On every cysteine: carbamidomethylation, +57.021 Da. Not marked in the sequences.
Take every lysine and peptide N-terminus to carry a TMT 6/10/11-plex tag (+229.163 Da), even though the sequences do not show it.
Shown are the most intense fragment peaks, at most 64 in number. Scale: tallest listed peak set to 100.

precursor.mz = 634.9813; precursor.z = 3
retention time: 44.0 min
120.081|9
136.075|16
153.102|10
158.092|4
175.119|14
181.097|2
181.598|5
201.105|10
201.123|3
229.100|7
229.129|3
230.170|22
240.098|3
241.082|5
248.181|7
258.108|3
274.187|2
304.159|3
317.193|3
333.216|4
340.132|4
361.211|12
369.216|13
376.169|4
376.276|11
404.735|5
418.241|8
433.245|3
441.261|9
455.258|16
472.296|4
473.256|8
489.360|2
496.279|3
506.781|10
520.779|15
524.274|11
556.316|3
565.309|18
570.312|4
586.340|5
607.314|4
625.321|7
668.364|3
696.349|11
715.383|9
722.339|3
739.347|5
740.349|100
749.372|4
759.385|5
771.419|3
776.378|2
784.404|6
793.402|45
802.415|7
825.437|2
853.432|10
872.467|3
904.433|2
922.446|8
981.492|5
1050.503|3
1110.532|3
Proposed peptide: MYTDIQEPMFTAAR
Estimated probability: 0.99
Modifications: only the fixed ones
Explained intensity: 65%
Cleavages seen: 12 of 13
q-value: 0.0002
Source protein: Ubiquilin-4 (Ubqln4, D4A3P1)
Protein positions: 279-292
Protein's organism: Rattus norvegicus
Precursor neutral mass: 1901.922 Da
Peak identities: 120.081: F immonium; 136.075: Y immonium; 158.092: y1-NH3; 175.119: y1; 201.105: int. PM-CO; 229.100: int. PM; 229.129: y2-NH3; 230.170: tag ion; 240.098: int. QE-H2O; 258.108: int. QE; 317.193: y3; 333.216: a1; 361.211: b1; 376.169: int. PMF; 418.241: y4; 496.279: a2; 524.274: b2; 565.309: y5; 607.314: b3-H2O; 625.321: b3; 696.349: y6; 722.339: b4-H2O; 740.349: b4; 776.378: y7-NH3; 793.402: y7; 825.437: a5; 853.432: b5; 904.433: y8-H2O; 922.446: y8; 981.492: b6; 1050.503: y9; 1110.532: b7

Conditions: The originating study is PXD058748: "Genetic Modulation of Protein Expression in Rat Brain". The sample comes from Rattus norvegicus. Sample details: material: whole brain. Enzyme: trypsin. Data were collected with HCD fragmentation on Orbitrap Fusion.